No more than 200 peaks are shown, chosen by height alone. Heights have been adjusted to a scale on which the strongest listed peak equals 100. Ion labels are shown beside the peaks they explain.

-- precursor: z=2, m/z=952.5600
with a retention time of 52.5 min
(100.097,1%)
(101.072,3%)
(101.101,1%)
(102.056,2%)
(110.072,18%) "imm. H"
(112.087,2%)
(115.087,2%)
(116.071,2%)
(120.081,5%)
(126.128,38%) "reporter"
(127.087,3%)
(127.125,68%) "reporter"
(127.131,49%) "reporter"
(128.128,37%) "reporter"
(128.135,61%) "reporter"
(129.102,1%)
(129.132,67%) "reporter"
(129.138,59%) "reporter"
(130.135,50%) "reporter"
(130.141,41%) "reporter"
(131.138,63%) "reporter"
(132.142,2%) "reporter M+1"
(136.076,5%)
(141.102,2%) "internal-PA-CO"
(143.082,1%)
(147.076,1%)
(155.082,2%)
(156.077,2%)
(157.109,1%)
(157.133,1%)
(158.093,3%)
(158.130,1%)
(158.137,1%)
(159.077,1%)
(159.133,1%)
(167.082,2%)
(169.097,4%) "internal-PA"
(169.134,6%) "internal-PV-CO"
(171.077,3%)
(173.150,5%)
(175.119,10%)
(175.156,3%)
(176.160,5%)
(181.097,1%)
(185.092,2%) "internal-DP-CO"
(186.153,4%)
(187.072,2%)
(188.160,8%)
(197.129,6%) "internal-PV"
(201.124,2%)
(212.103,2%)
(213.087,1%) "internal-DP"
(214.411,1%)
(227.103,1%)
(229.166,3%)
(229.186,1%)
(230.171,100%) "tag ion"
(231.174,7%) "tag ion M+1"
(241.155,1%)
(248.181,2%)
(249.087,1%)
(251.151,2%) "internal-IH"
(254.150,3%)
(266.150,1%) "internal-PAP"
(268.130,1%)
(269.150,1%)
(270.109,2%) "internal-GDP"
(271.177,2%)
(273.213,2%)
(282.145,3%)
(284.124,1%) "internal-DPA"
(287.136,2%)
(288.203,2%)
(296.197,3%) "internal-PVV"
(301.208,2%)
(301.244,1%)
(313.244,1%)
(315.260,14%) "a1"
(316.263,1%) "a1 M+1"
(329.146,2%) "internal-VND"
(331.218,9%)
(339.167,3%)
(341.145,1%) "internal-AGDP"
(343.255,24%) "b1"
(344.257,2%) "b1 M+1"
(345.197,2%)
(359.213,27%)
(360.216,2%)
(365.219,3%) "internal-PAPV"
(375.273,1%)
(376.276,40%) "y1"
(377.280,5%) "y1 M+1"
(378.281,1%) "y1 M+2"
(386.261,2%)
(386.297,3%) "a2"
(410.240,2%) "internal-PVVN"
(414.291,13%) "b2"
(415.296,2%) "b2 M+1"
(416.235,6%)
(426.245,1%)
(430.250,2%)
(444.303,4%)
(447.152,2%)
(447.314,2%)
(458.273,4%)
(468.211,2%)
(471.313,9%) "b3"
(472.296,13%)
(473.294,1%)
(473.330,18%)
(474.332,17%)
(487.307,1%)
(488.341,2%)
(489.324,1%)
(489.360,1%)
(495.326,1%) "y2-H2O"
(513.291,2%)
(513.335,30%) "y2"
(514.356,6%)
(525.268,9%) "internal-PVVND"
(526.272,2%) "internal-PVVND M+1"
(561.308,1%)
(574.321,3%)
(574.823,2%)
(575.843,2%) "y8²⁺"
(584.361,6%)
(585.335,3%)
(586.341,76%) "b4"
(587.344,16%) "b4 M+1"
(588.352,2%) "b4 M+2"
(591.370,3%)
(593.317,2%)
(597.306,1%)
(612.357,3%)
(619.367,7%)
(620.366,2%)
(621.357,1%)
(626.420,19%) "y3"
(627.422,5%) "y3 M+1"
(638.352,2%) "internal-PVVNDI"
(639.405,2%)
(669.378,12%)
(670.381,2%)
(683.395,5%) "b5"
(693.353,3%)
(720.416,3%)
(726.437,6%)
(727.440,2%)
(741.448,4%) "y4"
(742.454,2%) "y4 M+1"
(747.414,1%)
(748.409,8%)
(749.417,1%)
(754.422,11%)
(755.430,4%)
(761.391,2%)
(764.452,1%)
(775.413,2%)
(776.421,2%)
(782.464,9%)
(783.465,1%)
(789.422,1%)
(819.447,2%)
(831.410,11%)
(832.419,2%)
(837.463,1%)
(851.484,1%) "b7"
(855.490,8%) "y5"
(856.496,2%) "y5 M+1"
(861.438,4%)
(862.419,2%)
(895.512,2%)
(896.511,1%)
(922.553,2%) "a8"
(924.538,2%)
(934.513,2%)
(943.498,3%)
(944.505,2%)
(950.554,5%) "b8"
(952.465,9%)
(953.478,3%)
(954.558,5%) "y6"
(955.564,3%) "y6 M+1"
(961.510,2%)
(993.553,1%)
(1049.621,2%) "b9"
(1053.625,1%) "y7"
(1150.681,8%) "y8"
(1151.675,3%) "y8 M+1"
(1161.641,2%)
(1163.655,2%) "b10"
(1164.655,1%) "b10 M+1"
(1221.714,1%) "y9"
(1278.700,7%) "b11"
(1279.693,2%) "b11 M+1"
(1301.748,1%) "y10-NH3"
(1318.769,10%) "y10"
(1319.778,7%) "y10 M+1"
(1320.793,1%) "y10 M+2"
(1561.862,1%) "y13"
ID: [TMT6plex]-LAGDPAPVVNDIHK[TMT6plex] - very high, 99%
Mods: a TMT 6/10/11-plex tag on the N-terminus and a TMT 6/10/11-plex tag on K14 | Elemental formula: C80[13C]8H144N20[15N]2O24 | Theoretical neutral mass: 1903.0933 Da | Intensity explained: 73% | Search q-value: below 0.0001 | Neutral mass: 1903.105 Da | Order not shown by the fragments: none

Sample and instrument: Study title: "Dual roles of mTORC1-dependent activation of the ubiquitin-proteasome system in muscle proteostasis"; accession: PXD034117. The analysed material came from Mus musculus. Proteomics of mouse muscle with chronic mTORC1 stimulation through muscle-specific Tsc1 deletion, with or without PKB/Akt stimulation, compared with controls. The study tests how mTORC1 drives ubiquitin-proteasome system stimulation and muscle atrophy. Conditions of this sample: material: skeletal muscle. Digestion of the proteins employed trypsin. Instrument: Q Exactive HF.